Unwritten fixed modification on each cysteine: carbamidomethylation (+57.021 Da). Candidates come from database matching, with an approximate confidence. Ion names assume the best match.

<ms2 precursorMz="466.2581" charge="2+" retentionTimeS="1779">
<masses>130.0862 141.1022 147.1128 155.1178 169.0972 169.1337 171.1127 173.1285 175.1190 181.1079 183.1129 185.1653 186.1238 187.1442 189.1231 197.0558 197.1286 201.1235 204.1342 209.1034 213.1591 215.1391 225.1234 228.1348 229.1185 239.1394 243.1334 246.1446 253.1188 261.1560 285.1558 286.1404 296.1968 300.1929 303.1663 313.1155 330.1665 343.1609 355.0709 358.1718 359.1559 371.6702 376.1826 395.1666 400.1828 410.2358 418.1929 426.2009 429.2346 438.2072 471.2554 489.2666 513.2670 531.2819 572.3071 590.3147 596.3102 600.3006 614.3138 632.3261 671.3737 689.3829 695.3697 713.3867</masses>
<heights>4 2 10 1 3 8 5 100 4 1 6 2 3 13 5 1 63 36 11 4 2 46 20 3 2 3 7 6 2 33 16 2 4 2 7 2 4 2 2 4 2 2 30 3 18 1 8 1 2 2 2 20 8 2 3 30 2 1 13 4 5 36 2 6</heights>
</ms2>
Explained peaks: 173.1285 -> internal VT-CO, 215.1391 -> a2, 201.1235 -> internal VT, 689.3829 -> y7, 261.1560 -> y3, 590.3147 -> y6, 376.1826 -> y4, 489.2666 -> y5, 225.1234 -> b2-H2O, 204.1342 -> y2, 147.1128 -> y1, 243.1334 -> b2, 183.1129 -> internal VT-H2O, 130.0862 -> y1-NH3, 330.1665 -> internal TLD, 358.1718 -> y4-H2O, 186.1238 -> y2-H2O, 572.3071 -> y6-H2O, 429.2346 -> internal VTLD, 471.2554 -> y5-H2O, 185.1653 -> internal IV-CO, 229.1185 -> internal LD, 359.1559 -> y4-NH3, 213.1591 -> internal IV, 343.1609 -> internal LDGG, 286.1404 -> internal LDG
Candidate: [Acetyl]-SIVTLDGGK (prob. 0.99)
Modifications: acetylation on the N-terminus
Chemical formula: C40H70N10O15
Theoretical neutral mass: 930.5022 Da
Intensity explained: 64%
Source protein: Fatty acid-binding protein, heart (FABP3, P05413)
Protein positions: 83-91
Protein's organism: Homo sapiens
Precursor neutral mass: 930.502 Da

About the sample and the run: Sampled organism(s): Homo sapiens. The proteins were cleaved with trypsin. Ion dissociation was performed by HCD.